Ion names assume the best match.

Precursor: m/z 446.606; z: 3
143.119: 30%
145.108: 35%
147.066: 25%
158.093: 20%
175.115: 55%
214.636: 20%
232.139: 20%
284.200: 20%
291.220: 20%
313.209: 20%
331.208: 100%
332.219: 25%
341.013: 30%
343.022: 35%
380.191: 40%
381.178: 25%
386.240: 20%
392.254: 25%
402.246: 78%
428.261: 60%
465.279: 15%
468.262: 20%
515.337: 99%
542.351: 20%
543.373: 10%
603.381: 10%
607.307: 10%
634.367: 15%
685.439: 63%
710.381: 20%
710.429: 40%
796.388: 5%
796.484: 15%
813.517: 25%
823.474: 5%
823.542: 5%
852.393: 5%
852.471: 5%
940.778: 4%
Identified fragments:
  402.246 y4
  515.337 y5 +L
  685.439 y7 +GL
  232.139 b1 +[+144.1021]-S
  331.208 b2 +V
  428.261 b3 +P
  823.474 b7
  158.093 y1-NH3
  380.191 internal PPQG
  145.108 intact tag
Candidate: [+144.1021]-SVPPQGLLGLGR
Match probability: 0.99
Lower-ranked matches: none found
Modifications: an iTRAQ 4-plex tag on the N-terminus
Molecular formula: C57[13C]3H104N17[15N]O16
Monoisotopic mass: 1336.7949 Da
Neutral mass: 1336.796 Da
Order taken from the database: P4-Q5, G6-L7, G9-R12

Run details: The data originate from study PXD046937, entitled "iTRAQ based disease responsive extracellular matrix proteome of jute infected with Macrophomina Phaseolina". The sample under study is from Corchorus olitorius. Recorded for this sample: run type: fraction series; material: seedling extracellular matrix; extract: CaCl2-extracted cell wall proteins; itraq mix: uninfected control (114), Macrophomina phaseolina infected 24 h (115), 48 h (116), 96 h (117); fraction: SCX fraction 1. Enzyme: trypsin. What were the spectra measured on? TripleTOF 6600.